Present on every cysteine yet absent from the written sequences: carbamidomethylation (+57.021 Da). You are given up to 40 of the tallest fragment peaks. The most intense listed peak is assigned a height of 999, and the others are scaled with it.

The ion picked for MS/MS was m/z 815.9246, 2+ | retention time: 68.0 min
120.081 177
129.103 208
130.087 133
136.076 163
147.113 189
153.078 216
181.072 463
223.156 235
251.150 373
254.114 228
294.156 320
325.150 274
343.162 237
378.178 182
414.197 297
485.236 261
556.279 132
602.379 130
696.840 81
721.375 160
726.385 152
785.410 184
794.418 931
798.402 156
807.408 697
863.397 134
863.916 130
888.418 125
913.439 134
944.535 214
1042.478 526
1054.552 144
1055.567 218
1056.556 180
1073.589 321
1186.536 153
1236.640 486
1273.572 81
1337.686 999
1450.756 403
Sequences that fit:
1. (+43.01)-HLTYENVERWLK [0.99]
Modified residues: carbamylation on the N-terminus
Elemental formula: C74H111N21O21
Calculated monoisotopic mass: 1629.8263 Da
Precursor mass error: +5.1 ppm
Share of listed intensity explained: 47%
Cleavages seen: 6 of 11
Measured neutral mass: 1629.835 Da
Order not fixed by the main ion series: Y4-E5, N6-E8, R9-L11
Annotated peaks: y1 = 147.113, y4 = 602.379, y7 = 944.535, y9 = 1236.640, y10 = 1337.686, b1 = 181.072, b2 = 294.156, y1-H2O = 129.103, y1-NH3 = 130.087, y8-H2O = 1055.567, y8-NH3 = 1056.556, a1 = 153.078, precursor-NH3²⁺ = 807.408, int(ENV-H2O) = 325.150, int(ENV) = 343.162, imm Y = 136.076

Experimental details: Origin (species): Homo sapiens. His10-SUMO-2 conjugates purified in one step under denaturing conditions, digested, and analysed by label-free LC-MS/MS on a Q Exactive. Sample conditions: strain: U2OS; treatment: untreated; time: 0 h; extract: His10-SUMO-2 conjugate purification (denaturing). Protein cleavage by trypsin. Peptides were fragmented with HCD.